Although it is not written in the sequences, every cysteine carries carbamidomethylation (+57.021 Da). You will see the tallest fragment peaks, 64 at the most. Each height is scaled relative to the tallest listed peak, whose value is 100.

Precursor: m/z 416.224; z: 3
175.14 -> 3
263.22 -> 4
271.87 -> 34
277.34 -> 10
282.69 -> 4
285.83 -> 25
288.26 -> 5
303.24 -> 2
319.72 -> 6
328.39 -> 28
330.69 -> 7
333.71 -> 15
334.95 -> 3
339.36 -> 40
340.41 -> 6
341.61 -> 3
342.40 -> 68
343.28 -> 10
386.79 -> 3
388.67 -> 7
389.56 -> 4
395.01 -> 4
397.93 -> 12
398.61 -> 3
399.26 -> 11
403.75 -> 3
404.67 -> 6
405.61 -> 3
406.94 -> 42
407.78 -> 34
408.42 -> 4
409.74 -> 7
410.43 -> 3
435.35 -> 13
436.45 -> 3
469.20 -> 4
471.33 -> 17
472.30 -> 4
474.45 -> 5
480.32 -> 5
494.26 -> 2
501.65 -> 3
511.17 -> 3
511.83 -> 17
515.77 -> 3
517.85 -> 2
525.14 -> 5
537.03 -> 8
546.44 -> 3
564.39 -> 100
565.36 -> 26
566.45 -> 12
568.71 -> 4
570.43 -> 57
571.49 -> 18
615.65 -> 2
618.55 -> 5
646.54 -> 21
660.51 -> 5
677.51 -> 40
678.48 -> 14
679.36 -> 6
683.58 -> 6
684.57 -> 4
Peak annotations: 175.14 is y1 +R, 288.26 is y2 +I, 435.35 is y3 +M(ox), 564.39 is y4 +E, 677.51 is y5 +L, 339.36 is y5++, 471.33 is b4, 570.43 is b5 +V, 285.83 is b5++, 683.58 is b6 +L, 342.40 is b6++, 406.94 is b7++ +E, 480.32 is b8++ +M(ox), 537.03 is b9++ +I, 397.93 is b7-H2O++, 436.45 is y3 M+1, 472.30 is b4 M+1, 565.36 is y4 M+1, 571.49 is b5 M+1, 678.48 is y5 M+1
Top candidate: ARDQVLEM(ox)IR
Probability: 99%
Theoretical neutral mass: 1245.6500 Da; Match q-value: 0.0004; Observed mass: 1245.650 Da; Order not shown by the fragments: A1-Q4

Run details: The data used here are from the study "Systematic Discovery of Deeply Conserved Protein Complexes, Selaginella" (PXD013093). Sample from Selaginella moellendorffii. Sample details: run type: fraction series; material: green tissue; extract: native protein extract, size exclusion chromatography; fraction: SEC fraction 30. Peptides were produced with trypsin as the protease. Data were collected on Orbitrap Fusion Lumos. Fragment tolerance: 0.5 m/z.